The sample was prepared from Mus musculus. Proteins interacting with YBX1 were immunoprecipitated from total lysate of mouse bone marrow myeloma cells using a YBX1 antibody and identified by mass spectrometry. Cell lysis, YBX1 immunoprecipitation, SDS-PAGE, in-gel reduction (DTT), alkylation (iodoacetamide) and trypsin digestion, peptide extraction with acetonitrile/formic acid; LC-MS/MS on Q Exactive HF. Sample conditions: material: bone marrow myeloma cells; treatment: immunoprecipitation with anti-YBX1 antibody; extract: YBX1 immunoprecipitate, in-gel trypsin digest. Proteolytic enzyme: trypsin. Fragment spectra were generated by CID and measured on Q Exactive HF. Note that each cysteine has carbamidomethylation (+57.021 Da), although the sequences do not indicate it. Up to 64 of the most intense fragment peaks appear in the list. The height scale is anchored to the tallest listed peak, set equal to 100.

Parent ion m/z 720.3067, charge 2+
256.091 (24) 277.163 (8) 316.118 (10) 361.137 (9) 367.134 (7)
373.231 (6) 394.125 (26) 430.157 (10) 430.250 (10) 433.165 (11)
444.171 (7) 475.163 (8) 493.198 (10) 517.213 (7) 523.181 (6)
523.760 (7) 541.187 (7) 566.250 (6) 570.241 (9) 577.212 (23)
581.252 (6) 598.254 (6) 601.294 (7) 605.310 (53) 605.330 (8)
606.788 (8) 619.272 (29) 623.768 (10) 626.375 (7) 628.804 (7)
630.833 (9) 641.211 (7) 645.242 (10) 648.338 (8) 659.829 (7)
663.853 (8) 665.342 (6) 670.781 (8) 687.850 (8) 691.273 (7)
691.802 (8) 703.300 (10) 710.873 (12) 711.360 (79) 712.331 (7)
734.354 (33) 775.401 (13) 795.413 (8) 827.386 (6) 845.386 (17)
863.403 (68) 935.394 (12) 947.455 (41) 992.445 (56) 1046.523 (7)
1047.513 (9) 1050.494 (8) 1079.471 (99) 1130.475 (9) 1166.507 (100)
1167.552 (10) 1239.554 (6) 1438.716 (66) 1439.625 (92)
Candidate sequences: {"DSASSEEETDLEK": 0.99}
Mods: none; Elemental formula: C56H90N14O30; Theoretical neutral mass: 1438.5947 Da; Precursor mass error: +2.9 ppm; Bond coverage: 7 of 12; Species: Mus musculus; Precursor neutral mass: 1438.599 Da
Assigned peaks: b3-H2O+ = 256.09, b4+ = 361.14, b5-H2O+ = 430.16, b6+ = 577.21, y5+ = 605.31, y11++ = 619.27, y6+ = 734.35, y7-H2O+ = 845.39, y7+ = 863.40, y8+ = 992.45, y9+ = 1079.47, y10+ = 1166.51